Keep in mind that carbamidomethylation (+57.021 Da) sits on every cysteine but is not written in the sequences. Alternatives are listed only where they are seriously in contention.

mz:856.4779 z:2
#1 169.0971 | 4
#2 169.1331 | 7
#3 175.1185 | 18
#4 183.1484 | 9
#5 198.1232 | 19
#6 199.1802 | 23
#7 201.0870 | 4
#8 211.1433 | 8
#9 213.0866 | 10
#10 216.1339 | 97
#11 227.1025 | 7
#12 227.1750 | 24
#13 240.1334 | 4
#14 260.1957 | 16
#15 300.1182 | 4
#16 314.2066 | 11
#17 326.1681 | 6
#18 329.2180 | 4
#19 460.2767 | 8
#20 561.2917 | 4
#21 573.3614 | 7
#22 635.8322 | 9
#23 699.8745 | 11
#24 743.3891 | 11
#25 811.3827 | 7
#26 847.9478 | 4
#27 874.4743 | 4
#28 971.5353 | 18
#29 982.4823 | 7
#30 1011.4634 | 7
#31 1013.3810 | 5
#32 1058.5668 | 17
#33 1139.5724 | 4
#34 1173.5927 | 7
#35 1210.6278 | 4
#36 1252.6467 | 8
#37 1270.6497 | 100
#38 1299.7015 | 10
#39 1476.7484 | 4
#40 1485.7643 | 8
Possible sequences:
1. LLSKPDSPETALAELK (firm)
Chemical formula: C76H130N18O26
Theoretical neutral mass: 1710.9404 Da
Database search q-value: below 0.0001
Precursor neutral mass: 1710.941 Da
Residues whose order the peaks leave open: E9-A11, A13-E14, L15-K16
Annotated peaks: [(260.1957, "y2"), (460.2767, "y4"), (573.3614, "y5"), (874.4743, "y8"), (971.5353, "y9"), (1058.5668, "y10"), (1173.5927, "y11"), (1270.6497, "y12"), (635.8322, "y12++"), (699.8745, "y13++"), (1485.7643, "y14"), (743.3891, "y14++"), (227.1750, "b2"), (314.2066, "b3"), (1252.6467, "y12-H2O"), (561.2917, "b11-H2O++"), (199.1802, "a2"), (847.9478, "precursor-NH3++"), (198.1232, "SK-H2O internal"), (201.0870, "AE internal"), (213.0866, "PD internal"), (216.1339, "SK internal"), (227.1025, "PE internal"), (300.1182, "PDS internal"), (329.2180, "LSK internal")]

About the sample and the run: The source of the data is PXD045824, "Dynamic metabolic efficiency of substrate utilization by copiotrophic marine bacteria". The study covers Alteromonas macleodii and Ruegeria pomeroyi DSS-3. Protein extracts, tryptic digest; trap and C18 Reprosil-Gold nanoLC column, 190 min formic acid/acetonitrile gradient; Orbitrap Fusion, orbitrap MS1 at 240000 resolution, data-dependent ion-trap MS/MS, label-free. Experimental condition: strain: DSS-3; material: cells; medium: acetate. The digest was prepared with trypsin. The spectra were recorded on Orbitrap Fusion.